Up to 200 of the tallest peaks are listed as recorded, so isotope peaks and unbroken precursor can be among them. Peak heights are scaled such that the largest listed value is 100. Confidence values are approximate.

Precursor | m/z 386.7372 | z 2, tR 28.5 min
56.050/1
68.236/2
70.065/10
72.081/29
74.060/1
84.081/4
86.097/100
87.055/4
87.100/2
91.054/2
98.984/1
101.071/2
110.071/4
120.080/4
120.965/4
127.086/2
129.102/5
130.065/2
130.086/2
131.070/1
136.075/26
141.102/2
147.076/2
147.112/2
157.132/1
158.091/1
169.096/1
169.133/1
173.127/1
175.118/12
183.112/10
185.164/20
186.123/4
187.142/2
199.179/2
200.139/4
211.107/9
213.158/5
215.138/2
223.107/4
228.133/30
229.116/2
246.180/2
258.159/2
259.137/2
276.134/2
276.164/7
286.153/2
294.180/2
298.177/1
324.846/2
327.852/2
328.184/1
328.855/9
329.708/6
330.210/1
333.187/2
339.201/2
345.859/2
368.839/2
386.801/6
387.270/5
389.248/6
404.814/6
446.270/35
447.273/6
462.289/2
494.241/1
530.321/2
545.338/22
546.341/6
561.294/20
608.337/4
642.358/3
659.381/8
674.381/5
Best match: LNVGLTR
Estimated probability: 99%
Could also be: none close
Modifications: none
Monoisotopic mass: 771.4603 Da
Source protein: ATP-dependent helicase NAM7 (NAM7, P30771)
Location: 795-801
Organism: Saccharomyces cerevisiae
Precursor neutral mass: 771.460 Da
Peaks accounted for: V immonium at 72.081, T immonium at 74.060, L/I immonium at 86.097, N immonium at 87.055, L/I immonium+i at 87.100, y1-NH3 at 158.091, y1 at 175.118, LT-CO internal at 187.142, a2 at 200.139, b2-NH3 at 211.107, LT internal at 215.138, b2 at 228.133, y2-NH3 at 259.137, y2 at 276.164, y3 at 389.248, y4 at 446.270, y4+i at 447.273, y5 at 545.338, y5+i at 546.341, y6-NH3 at 642.358, y6 at 659.381

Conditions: Species: Saccharomyces cerevisiae. Sample details: strain: BY4741; material: cells; genotype: MAK3-protein A tagged; treatment: bait Mak3p (NatC); extract: IgG affinity purification of translating ribosomes (sel-TRAP). Proteins were subjected to digestion with trypsin. The fragmentation method was HCD, and the measurements were made on Q Exactive.